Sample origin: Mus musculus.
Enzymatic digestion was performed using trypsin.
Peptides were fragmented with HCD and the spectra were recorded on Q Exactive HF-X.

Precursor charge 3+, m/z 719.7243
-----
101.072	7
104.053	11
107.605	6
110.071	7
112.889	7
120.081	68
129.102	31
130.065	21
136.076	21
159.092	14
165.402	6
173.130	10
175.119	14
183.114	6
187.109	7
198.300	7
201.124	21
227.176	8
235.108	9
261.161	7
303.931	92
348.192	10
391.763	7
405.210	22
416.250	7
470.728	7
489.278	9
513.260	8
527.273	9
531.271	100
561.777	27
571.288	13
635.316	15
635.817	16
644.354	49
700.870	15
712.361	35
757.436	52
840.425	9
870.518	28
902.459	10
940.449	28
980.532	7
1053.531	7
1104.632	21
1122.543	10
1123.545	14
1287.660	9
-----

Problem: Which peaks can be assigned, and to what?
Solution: imm Q = 101.072 | imm M = 104.053 | imm F = 120.081 | internal-IS-CO = 173.130 | y1 = 175.119 | internal-IS-H2O = 183.114 | internal-IS = 201.124 | internal-LI = 227.176 | internal-SF = 235.108 | internal-FL = 261.161 | internal-ISF = 348.192 | b8(2+) = 405.210 | b9(2+) = 470.728 | y4-H2O = 513.260 | b10(2+) = 527.273 | y4 = 531.271 | b11-H2O(2+) = 561.777 | b12-H2O(2+) = 635.316 | b12-NH3(2+) = 635.817 | y5 = 644.354 | b13(2+) = 700.870 | b7 = 712.361 | y6 = 757.436 | y7 = 870.518 | b9 = 940.449 | b10 = 1053.531 | y9 = 1104.632 | b11-H2O = 1122.543 | b11-NH3 = 1123.545

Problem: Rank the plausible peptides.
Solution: {"RPAC[Carbamidomethyl]GGLPMISFLILPMQR": 0.99}